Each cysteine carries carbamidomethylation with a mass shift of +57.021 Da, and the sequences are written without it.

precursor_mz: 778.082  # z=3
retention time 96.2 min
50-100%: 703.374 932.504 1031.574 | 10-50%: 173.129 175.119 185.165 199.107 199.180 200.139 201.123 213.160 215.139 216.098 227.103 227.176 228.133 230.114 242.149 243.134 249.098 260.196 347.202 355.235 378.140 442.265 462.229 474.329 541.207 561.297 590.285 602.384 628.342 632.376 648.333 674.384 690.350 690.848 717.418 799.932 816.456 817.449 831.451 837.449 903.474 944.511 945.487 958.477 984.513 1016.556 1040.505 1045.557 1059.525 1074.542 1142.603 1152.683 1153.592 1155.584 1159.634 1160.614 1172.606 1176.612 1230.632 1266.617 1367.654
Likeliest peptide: ILQSFGQNGNIQVTNDGATILK at M+1 - 90%
Formula: C101H167N29O34; Precursor neutral mass: 2331.224 Da (M+1 peak); Order not shown by the fragments: F5-G9, G17-A18, T19-I20, L21-K22
Fragment matches:
  199.18 a2
  227.18 b2
  230.11 internal-GAT
  260.20 y2
  355.24 b3
  442.27 b4
  474.33 y4
  602.38 y6
  628.34 b6-H2O
  717.42 y7
  831.45 y8
  932.50 y9
  945.49 b9
  1031.57 y10
  1059.53 b10
  1142.60 y11-NH3
  1155.58 b11-NH3
  1159.63 y11
  1172.61 b11

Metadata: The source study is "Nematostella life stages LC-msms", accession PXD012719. The sample analysed here came from Nematostella vectensis. The enzyme used for digestion was trypsin. Note that the data were acquired on Q Exactive with HCD fragmentation.